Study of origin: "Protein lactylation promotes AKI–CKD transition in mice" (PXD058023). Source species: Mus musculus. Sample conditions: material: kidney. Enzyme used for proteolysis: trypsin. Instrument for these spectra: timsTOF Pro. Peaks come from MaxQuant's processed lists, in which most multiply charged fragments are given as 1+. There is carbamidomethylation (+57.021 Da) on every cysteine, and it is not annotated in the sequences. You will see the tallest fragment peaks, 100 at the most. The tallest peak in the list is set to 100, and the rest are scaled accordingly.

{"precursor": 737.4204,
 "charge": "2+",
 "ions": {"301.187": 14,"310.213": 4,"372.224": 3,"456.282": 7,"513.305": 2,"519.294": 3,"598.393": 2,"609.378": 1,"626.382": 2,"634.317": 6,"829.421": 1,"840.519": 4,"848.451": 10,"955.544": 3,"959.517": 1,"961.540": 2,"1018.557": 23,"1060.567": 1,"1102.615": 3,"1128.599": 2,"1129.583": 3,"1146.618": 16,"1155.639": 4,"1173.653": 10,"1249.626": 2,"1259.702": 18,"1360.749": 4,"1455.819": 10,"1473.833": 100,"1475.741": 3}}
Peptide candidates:
1) LTIQGLK(+86.04)DFAPGK, probability 0.90
Modifications: hydroxyisobutyrylation on K7
Monoisotopic mass: 1472.8239 Da
Share of listed intensity explained: 93%
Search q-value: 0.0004
Protein match: Aconitate hydratase, mitochondrial (Aco2, Q99KI0)
Location: 724-736
Observed mass: 1472.826 Da
Residues whose order the peaks leave open: P11-K13
Fragment annotation:
301.187  y3 +PGK
372.224  y4 +A
519.294  y5 +F
634.317  y6 +D
848.451  y7 +K(+86.04)
961.540  y8 +L
1018.557  y9 +G
1146.618  y10 +Q
1259.702  y11 +I
1360.749  y12 +T
456.282  b4
513.305  b5 +G
626.382  b6 +L
840.519  b7 +K(+86.04)
955.544  b8 +D
1102.615  b9 +F
1173.653  b10 +A
1128.599  y10-H2O
1129.583  y10-NH3
310.213  b3-H2O
1155.639  b10-H2O
598.393  a6
1473.833  precursor